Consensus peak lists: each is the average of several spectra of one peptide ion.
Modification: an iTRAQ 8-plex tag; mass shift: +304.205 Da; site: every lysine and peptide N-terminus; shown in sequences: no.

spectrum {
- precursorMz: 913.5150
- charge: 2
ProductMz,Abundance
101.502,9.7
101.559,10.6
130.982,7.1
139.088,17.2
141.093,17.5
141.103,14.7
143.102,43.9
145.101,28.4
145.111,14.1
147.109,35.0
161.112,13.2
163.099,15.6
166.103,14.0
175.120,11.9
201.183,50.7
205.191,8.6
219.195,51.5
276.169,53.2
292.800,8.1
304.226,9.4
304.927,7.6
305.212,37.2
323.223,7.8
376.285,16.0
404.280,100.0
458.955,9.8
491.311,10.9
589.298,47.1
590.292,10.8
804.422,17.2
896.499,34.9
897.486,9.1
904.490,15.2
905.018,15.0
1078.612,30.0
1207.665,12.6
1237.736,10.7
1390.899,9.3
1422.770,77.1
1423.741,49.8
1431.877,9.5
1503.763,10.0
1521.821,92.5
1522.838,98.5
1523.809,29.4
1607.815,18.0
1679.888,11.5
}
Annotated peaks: 175.120 -> y1 +R; 276.169 -> y2 +T; 589.298 -> y5 +PSE; 1078.612 -> y7 +GK; 1207.665 -> y8 +E; 1422.770 -> y10 +SQ; 404.280 -> b1 +V; 491.311 -> b2 +S; 1237.736 -> b6; 376.285 -> a1; 904.490 -> precursor-H2O²⁺; 905.018 -> precursor-NH3²⁺; 305.212 -> intact tag; 590.292 -> y5 iso1
Sequences that fit: {"VSQEGKPSETR": "99%"}
PTMs: only the fixed ones
Chemical formula: C63[13C]14H132N22[15N]2O26
Intensity explained: 36%
Backbone bonds with an ion: 7 of 10
Protein match: Ribosomal large subunit pseudouridine synthase C (rluC, P0AA39)
Location: 209-219
Organism: Escherichia coli
Order taken from the database: G5-K6, P7-E9

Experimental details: In terms of species, the sample is from Escherichia coli. Fragmentation method: HCD.